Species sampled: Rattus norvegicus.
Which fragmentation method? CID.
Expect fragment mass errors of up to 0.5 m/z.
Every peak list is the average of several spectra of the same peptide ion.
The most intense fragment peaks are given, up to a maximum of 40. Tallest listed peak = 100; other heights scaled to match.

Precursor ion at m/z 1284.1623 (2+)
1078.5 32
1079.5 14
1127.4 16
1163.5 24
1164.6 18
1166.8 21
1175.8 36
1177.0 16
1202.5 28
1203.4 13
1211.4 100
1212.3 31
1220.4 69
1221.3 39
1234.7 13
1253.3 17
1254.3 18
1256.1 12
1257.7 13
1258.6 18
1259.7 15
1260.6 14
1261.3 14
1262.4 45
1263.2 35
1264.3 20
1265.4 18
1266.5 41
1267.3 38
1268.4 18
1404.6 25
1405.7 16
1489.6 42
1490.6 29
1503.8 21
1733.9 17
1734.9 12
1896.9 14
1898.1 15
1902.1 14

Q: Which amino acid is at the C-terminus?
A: It is lysine (K).

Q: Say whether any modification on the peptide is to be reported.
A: No, none.

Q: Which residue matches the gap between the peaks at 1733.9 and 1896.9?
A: Difference 163.0, in line with tyrosine (Y) (residue mass 163.1).

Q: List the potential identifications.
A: KWNELYTEVLGRPTTLSETMAK
Confidence: secure, 99%

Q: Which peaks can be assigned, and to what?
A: 1078.5: y10 | 1234.7: y11 | 1404.6: y13 | 1503.8: y14 | 1733.9: y16 | 1896.9: y17 | 1220.4: y21 2+ | 1163.5: b9 | 1489.6: b12 | 1902.1: b16 | 1175.8: b20 2+ | 1258.6: b10-H2O | 1079.5: y10 iso1 | 1164.6: b9 iso1 | 1259.7: b10-H2O iso1 | 1405.7: y13 iso1 | 1490.6: b12 iso1 | 1734.9: y16 iso1 | 1898.1: y17 iso1